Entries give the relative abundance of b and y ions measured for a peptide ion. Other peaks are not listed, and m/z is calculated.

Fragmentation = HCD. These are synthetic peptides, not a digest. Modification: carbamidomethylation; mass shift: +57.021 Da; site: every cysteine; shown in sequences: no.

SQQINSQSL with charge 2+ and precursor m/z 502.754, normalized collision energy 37
(216.098 m/z, 999) = b2
(219.134 m/z, 770) = y2
(344.156 m/z, 689) = b3
(132.102 m/z, 661) = y1
(457.241 m/z, 214) = b4
(571.283 m/z, 62) = b5
(658.315 m/z, 42) = b6

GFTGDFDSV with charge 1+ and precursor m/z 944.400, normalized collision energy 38
(205.097 m/z, 999) = b2
(306.145 m/z, 458) = b3
(205.118 m/z, 373) = y2
(478.193 m/z, 134) = b5
(118.086 m/z, 132) = y1

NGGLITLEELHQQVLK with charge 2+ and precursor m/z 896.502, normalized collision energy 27
(1337.742 m/z, 999) = y11
(342.177 m/z, 817) = b4
(229.093 m/z, 536) = b3
(1123.611 m/z, 500) = y9
(1236.695 m/z, 363) = y10
(725.917 m/z, 325) = y12(2+)
(752.441 m/z, 316) = y6
(1450.826 m/z, 308) = y12
(994.568 m/z, 263) = y8
(260.197 m/z, 200) = y2
(615.382 m/z, 194) = y5
(669.375 m/z, 184) = y11(2+)
(865.525 m/z, 176) = y7
(455.261 m/z, 172) = b5
(1532.807 m/z, 132) = b14
(556.309 m/z, 123) = b6
(147.113 m/z, 121) = y1
(810.970 m/z, 111) = y14(2+)
(839.480 m/z, 108) = y15(2+)
(487.324 m/z, 99) = y4
(172.072 m/z, 95) = b2
(1177.621 m/z, 94) = b11
(359.265 m/z, 87) = y3
(782.459 m/z, 80) = y13(2+)
(717.373 m/z, 78) = b13(2+)
(1305.680 m/z, 77) = b12
(1433.738 m/z, 68) = b13
(766.907 m/z, 66) = b14(2+)
(927.478 m/z, 58) = b9
(1645.891 m/z, 57) = b15
(798.436 m/z, 57) = b8
(1040.562 m/z, 48) = b10
(823.449 m/z, 32) = b15(2+)
(618.851 m/z, 18) = y10(2+)
(1563.911 m/z, 16) = y13
(653.344 m/z, 15) = b12(2+)

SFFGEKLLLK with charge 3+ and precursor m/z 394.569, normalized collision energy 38
(147.113 m/z, 999) = y1
(260.197 m/z, 481) = y2
(373.281 m/z, 316) = y3
(486.365 m/z, 268) = y4
(800.524 m/z, 259) = y7
(187.144 m/z, 192) = y3(2+)
(235.108 m/z, 168) = b2
(614.460 m/z, 155) = y5
(400.766 m/z, 128) = y7(2+)
(743.503 m/z, 69) = y6
(474.300 m/z, 67) = y8(2+)